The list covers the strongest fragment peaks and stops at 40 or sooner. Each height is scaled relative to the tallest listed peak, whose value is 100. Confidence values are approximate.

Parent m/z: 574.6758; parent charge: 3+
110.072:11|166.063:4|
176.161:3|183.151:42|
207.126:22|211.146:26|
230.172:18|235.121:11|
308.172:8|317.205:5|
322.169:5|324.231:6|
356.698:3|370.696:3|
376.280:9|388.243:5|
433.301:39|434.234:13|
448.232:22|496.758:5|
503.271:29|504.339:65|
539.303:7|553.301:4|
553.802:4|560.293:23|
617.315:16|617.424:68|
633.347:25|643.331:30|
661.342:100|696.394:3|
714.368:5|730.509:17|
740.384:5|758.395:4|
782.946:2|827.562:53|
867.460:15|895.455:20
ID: [+229.1629]-SADGTPHPIIAGK[+229.1629]
Assignment confidence: almost certain
Mods: a TMT 6/10/11-plex tag on the N-terminus and a TMT 6/10/11-plex tag on K13; Formula: C71[13C]8H130N18[15N]2O22; Monoisotopic mass: 1720.9878 Da; Error: +10.3 ppm; From protein: Pyridoxamine 5'-phosphate oxidase-related FMN-binding (Dhaf_0013, B8FXX7); Species: Desulfitobacterium hafniense; Residues whose order the peaks leave open: none
Peaks accounted for:
b5	661.34
y4	617.42
y3	504.34
y6	827.56
int. PI-CO	183.15
y2	433.30
b5-H2O	643.33
b3	503.27
int. PI	211.15
a5	633.35
b4	560.29
int. PH-CO	207.13
b7++	448.23
b7	895.46
intact tag	230.17
y5	730.51
a7	867.46
immonium H	110.07
int. PH	235.12
y1	376.28
int. PII	324.23
b8++	496.76
b2	388.24
b1	317.21
b6-H2O	740.38
b6	758.40
b9++ isotope	553.80
b9++	553.30

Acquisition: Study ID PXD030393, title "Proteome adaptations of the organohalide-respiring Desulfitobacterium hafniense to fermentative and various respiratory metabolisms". The sample is from Desulfitobacterium hafniense DCB-2. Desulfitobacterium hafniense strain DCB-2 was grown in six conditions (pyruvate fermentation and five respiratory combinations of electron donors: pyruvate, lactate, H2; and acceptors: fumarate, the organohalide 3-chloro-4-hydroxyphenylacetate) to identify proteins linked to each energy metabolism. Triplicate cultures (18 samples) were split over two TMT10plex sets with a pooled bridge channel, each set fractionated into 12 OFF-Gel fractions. The sample: strain: DCB-2; material: cells; extract: OFF-Gel peptide fraction; fraction: 09. Protein digestion was performed with trypsin. The instrument in this experiment was Orbitrap Fusion Lumos; ions were fragmented by HCD.